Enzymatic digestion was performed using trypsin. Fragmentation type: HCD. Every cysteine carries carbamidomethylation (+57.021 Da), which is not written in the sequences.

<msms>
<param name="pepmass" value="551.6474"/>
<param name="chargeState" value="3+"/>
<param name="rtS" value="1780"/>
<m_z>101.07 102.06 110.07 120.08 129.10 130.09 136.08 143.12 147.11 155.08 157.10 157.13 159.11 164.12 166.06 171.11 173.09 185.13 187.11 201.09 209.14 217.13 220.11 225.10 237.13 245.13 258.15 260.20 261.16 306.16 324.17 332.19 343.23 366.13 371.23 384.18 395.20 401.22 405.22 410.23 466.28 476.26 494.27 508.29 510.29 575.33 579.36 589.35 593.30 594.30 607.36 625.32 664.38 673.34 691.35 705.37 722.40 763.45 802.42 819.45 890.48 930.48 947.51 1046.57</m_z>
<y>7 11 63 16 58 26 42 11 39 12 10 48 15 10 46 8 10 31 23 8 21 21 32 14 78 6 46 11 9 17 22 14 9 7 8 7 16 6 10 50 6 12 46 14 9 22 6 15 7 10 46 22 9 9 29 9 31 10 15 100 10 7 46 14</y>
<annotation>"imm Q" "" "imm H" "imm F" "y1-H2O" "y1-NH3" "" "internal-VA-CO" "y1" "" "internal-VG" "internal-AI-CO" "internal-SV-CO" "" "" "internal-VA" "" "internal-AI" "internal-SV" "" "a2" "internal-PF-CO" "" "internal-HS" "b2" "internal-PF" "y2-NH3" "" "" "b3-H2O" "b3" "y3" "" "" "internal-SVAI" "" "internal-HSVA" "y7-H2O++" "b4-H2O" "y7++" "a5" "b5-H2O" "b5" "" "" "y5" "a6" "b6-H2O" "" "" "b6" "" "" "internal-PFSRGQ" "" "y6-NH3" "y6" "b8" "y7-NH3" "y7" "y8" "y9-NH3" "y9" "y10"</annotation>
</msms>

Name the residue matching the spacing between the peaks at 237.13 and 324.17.
Taking the difference yields 87.04, in agreement with serine (S), residue mass 87.03.

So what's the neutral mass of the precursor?
Multiplying (m/z − 1.00728) by 3 gives a neutral mass of 1651.920 Da.

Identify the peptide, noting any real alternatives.
VHSVAIVGAPFSRGQK
Conf.: near certain, 99%

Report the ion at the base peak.
m/z 819.45, ion y7, the last 7 residues (PFSRGQK), charge 1+.

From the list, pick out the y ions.
y1, y3, y5, y6, y7, y8, y9 and y10.

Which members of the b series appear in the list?
b2, b3, b5, b6 and b8.